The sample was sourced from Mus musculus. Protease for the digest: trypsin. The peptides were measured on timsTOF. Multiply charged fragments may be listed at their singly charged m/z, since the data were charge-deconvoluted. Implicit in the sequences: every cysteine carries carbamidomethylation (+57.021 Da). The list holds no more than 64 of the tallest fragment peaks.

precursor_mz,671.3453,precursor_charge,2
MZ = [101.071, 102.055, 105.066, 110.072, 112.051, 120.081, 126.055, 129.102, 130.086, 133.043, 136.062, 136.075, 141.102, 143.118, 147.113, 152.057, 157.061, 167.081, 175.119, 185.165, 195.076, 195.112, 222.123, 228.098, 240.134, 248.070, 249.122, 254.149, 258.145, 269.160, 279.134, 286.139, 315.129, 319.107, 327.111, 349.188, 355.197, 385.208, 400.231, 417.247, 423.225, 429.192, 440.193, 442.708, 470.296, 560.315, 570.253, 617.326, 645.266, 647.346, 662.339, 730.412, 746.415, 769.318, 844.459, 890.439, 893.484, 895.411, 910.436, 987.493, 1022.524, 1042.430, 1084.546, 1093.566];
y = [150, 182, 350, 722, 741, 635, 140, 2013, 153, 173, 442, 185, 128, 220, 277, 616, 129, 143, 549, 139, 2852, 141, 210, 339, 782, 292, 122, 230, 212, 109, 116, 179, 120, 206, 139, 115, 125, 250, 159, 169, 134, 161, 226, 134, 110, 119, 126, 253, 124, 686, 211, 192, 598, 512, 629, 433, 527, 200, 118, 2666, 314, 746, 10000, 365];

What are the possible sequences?
EKPPCLAELER (secure)

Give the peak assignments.
| m/z | ion |
|---|---|
| 102.055 | a1 |
| 133.043 | imm. C(cam) |
| 175.119 | y1 |
| 195.112 | internal-PP |
| 240.134 | b2-H2O |
| 258.145 | b2 |
| 355.197 | b3 |
| 417.247 | y3 |
| 617.326 | y5 |
| 662.339 | precursor-H2O++ |
| 730.412 | y6 |
| 890.439 | y7 |
| 987.493 | y8 |
| 1084.546 | y9 |